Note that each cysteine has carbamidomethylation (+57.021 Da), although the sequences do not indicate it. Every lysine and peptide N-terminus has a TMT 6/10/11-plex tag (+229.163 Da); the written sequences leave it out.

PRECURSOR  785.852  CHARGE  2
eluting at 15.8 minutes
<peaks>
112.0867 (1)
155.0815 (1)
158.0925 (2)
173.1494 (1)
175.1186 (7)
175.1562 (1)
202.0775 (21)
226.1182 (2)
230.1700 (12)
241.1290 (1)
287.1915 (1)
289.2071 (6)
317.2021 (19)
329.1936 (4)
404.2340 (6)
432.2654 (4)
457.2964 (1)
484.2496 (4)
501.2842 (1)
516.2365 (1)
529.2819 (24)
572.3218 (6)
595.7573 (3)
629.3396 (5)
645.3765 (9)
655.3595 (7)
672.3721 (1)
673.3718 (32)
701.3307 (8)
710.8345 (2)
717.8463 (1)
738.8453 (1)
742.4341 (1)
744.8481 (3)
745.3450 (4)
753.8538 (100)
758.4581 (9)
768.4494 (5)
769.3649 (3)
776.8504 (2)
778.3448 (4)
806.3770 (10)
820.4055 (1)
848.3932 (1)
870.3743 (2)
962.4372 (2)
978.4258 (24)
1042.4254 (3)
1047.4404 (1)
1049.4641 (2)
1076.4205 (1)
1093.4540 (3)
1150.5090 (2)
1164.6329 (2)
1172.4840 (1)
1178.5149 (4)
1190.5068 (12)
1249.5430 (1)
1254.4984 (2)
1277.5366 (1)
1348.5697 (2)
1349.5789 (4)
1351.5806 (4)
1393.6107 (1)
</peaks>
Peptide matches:
- SPN[Deamidated]GDFNSEAM[Oxidation]R (98%)
Mods: deamidation on N3 and oxidation on M11
Calculated mass: 1569.6932 Da
Cleavages seen: 9 of 11
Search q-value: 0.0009
Residues whose order the peaks leave open: P2-N3, G4-D5
Fragment ions: 112.0867 immonium R-NH3, 158.0925 y(1)-NH3, 175.1186 y(1), 230.1700 intact tag, 289.2071 a(1), 317.2021 b(1), 329.1936 y(3)-CH4SO, 501.2842 a(3), 529.2819 b(3), 701.3307 b(5), 753.8538 p-CH4SO^2+, 776.8504 p-H2O^2+, 806.3770 y(7)-CH4SO, 820.4055 a(6), 848.3932 b(6), 870.3743 y(7), 962.4372 b(7), 978.4258 y(9)-CH4SO, 1042.4254 y(9), 1049.4641 b(8), 1093.4540 y(10)-CH4SO, 1178.5149 b(9), 1190.5068 y(11)-CH4SO, 1249.5430 b(10), 1254.4984 y(11)

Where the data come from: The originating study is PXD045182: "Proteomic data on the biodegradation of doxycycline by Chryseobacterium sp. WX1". The sample derives from Chryseobacterium sp. P567. Experimental condition: strain: WX1; material: cells; time: 24 h; medium: doxycycline degradation medium. Peptides were produced with trypsin as the protease. Note that the data were acquired on Orbitrap Exploris 480 with HCD fragmentation.